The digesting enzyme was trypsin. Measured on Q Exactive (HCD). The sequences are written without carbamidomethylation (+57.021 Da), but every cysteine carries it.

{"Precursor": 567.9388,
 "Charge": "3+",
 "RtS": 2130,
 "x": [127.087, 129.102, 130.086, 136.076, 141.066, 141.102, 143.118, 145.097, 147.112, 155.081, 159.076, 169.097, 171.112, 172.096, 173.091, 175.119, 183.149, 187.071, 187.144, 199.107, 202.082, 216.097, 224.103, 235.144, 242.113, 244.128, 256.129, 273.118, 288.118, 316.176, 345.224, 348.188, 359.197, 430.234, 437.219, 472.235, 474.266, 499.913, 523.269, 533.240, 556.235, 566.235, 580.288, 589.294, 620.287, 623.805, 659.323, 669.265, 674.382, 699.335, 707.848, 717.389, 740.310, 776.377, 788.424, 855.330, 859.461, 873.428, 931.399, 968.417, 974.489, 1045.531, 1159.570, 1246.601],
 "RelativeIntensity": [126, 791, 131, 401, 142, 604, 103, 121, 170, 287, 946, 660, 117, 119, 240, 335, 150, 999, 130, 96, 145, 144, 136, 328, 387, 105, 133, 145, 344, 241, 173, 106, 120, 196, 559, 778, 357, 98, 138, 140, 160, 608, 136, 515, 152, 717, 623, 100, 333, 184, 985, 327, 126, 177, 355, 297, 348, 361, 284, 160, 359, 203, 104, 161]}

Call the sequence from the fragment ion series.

The uncharged mass of the precursor at m/z 567.9388 (3+) is 1700.795 Da.

y ladder, starting at 19.018 for water plus a proton, read from the C-terminus:
y1 175.119: +156.101 = R
y3 345.224: +170.105 = a gap consistent with A + V, or G + L/I
y4 474.266: +129.042 = E
y5 589.294: +115.028 = D
y6 717.389: +128.095 = K
y7 788.424: +71.035 = A
y8 859.461: +71.037 = A
y9 974.489: +115.028 = D
y10 1045.531: +71.042 = A
y11 1159.570: +114.039 = N
y12 1246.601: +87.031 = S
MH+ exceeds the last y ion by 455.20, corresponding to unidentified residues

b ladder, read from the N-terminal end, beginning with a proton (1.007):
b ion 187.071: +186.064 = a gap consistent with W, or A + D, or E + G
b ion 288.118: +101.047 = T

Across the two ladders, b 288.118 to the complement of y 1246.601: 168.09 = a gap consistent with A + P

These steps get as far as <gap 186.064>T<gap 168.09>SNADAAKDE<gap 170.105>R, leaving the gaps open.

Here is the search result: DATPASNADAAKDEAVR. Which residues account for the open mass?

186.064 = DA (calculated 186.064)
168.09 = PA (calculated 168.090)
170.105 = AV (calculated 170.106)
Its calculated mass is 1700.797 Da, and the precursor gives 1700.795.

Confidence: high
Fragment ions:
141.102,PA-CO internal
143.118,AV-CO internal
145.097,AT-CO internal
155.081,AT-H2O internal
159.076,a(2)
169.097,PA internal
171.112,AV internal
173.091,AT internal
175.119,y(1)
187.071,b(2)
199.107,TP internal
202.082,SN internal
244.128,KD internal
256.129,PAS internal
273.118,ASN internal
288.118,b(3)
345.224,y(3)
359.197,y(6)++
430.234,y(8)++
472.235,y(14)+++
474.266,y(4)
523.269,y(10)++
556.235,PASNAD internal
580.288,y(11)++
589.294,y(5)
623.805,y(12)++
659.323,y(13)++
699.335,y(14)-NH3++
707.848,y(14)++
717.389,y(6)
788.424,y(7)
859.461,y(8)
974.489,y(9)
1045.531,y(10)
1159.570,y(11)
1246.601,y(12)